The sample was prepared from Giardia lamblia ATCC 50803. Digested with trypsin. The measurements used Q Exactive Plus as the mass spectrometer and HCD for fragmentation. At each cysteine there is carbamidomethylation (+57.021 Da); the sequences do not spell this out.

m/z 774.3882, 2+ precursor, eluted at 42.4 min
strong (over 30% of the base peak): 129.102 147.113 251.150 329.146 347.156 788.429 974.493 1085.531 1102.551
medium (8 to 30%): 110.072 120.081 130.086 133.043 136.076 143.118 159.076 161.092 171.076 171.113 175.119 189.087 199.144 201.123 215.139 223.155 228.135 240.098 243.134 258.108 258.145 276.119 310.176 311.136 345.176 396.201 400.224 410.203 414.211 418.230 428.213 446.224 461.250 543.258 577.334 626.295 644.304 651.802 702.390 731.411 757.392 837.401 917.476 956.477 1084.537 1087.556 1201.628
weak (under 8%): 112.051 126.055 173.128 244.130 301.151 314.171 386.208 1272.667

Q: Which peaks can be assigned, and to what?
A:
147.113 y1+ +K
310.176 y2+ +Y
577.334 y5+ +PGL
731.411 y7+ +PG
788.429 y8+ +G
917.476 y9+ +E
974.493 y10+ +G
1102.551 y11+ +Q
1201.628 y12+ +V
1272.667 y13+ +A
189.087 b2+ +TS
276.119 b3+ +S
347.156 b4+ +A
446.224 b5+ +V
129.102 y1-H2O+
130.086 y1-NH3+
386.208 y8-NH3++
956.477 y10-H2O+
1084.537 y11-H2O+
1085.531 y11-NH3+
171.076 b2-H2O+
258.108 b3-H2O+
329.146 b4-H2O+
428.213 b5-H2O+
161.092 a2+
418.230 a5+
143.118 AV-CO internal
159.076 SA internal
171.113 AV internal
228.135 VQ internal
258.145 SAV internal
345.176 SSAV internal
136.076 Imm-Y

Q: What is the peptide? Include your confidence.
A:
1) TSSAVQGEGPGPGLYK	0.99

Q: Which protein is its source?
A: SHIPPO repeat domain-containing protein (GL50803_0091354, A8B9W3, Giardia intestinalis), residues 579 to 594.

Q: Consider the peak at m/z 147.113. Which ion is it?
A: Peak at m/z 147.113, assigned y1+: the last residue (K), charge 1+.

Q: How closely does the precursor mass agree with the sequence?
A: Taking 774.3886 as the calculated m/z, the error equals -0.6 ppm.

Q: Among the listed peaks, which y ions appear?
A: y1, y2, y5, y7, y8, y9, y10, y11, y12 and y13.